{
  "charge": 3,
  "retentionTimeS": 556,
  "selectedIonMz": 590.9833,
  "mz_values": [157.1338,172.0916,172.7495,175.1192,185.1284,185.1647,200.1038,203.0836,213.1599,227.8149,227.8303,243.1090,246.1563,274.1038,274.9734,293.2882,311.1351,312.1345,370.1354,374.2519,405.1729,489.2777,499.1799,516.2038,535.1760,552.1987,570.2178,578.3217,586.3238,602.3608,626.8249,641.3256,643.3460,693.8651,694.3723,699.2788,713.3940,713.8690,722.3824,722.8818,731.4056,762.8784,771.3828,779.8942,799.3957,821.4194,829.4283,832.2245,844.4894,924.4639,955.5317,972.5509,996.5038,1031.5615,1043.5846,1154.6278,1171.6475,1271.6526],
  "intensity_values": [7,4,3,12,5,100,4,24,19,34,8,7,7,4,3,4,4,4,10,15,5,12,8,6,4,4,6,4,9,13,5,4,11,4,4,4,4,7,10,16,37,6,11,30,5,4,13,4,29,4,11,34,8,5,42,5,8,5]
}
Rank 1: LVDGTNQAQIELDKAR
Probability correct: 99%
Calculated monoisotopic mass: 1769.9272 Da | Precursor mass error: +0.5 ppm | Cleavages seen: 15 of 15 | Precursor neutral mass: 1769.928 Da | Order not shown by the fragments: none
Annotated peaks: 175.1192 (y1), 185.1647 (a2), 200.1038 (int. QA), 213.1599 (b2), 243.1090 (int. NQ), 246.1563 (y2), 274.1038 (int. DGT), 374.2519 (y3), 489.2777 (y4), 586.3238 (y10++), 602.3608 (y5), 643.3460 (y11++), 693.8651 (y12++), 694.3723 (y12++ M+1), 713.3940 (y6-H2O), 713.8690 (y13-NH3++), 722.3824 (y13++), 722.8818 (y13++ M+1), 731.4056 (y6), 771.3828 (y14-NH3++), 779.8942 (y14++), 799.3957 (b8), 829.4283 (y15++), 844.4894 (y7), 972.5509 (y8), 1043.5846 (y9), 1154.6278 (y10-NH3), 1171.6475 (y10)

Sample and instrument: The protease used was trypsin. Spectrometer: Orbitrap Exploris 240.